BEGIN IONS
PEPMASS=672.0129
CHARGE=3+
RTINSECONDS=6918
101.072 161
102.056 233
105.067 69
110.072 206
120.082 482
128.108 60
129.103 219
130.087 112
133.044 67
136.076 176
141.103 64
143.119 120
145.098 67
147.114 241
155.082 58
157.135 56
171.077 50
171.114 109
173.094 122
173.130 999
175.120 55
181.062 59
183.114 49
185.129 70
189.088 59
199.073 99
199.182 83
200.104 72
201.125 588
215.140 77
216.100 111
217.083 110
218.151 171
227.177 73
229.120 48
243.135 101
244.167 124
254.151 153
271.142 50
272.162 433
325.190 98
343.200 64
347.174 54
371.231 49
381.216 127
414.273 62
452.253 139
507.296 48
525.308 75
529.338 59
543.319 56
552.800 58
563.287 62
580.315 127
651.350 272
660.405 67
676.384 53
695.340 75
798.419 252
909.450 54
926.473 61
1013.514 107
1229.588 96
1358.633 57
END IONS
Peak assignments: 173.13 is a2, 201.13 is b2, 120.08 is F immonium, 272.16 is b3, 651.35 is y6, 798.42 is y7, 147.11 is y1, 102.06 is E immonium, 129.10 is y1-H2O, 136.08 is Y immonium, 218.15 is y2, 101.07 is Q immonium, 254.15 is b3-H2O, 452.25 is y4, 580.32 is y5, 381.22 is y3, 244.17 is a3, 173.09 is internal TA, 143.12 is internal AV-CO, 130.09 is y1-NH3, 216.10 is internal SQ, 217.08 is internal ES, 171.11 is internal AV, 1013.51 is y9, 243.14 is internal LE, 199.07 is internal ES-H2O, 1229.59 is y11, 215.14 is internal LE-CO, 525.31 is b6-H2O, 200.10 is internal AQ, 185.13 is internal IA, 145.10 is internal TA-CO, 343.20 is internal AVTA, 563.29 is y5-NH3, 926.47 is y8, 189.09 is internal ES-CO, 155.08 is internal TA-H2O, 1358.63 is y12, 157.14 is internal IA-CO, 543.32 is b6, 909.45 is y8-NH3, 347.17 is internal QFA, 271.14 is internal AQA, 183.11 is b2-H2O, 371.23 is b4
Assignment: SIAVTALESESQFAQAYAK
Confidence in the match: 99%
Close rivals: none close
Formula: C89H140N22O31 | Calculated mass: 2013.0055 Da | Protein: Citrate synthase (CIT1, A0A1D8PSH3) | Organism: Candida albicans | Measured neutral mass: 2013.017 Da

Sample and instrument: The sample was taken from Candida albicans. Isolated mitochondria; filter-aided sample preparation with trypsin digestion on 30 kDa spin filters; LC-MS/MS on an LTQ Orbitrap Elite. Proteins were subjected to digestion with trypsin. The instrument in this experiment was LTQ Orbitrap Elite; ions were fragmented by HCD.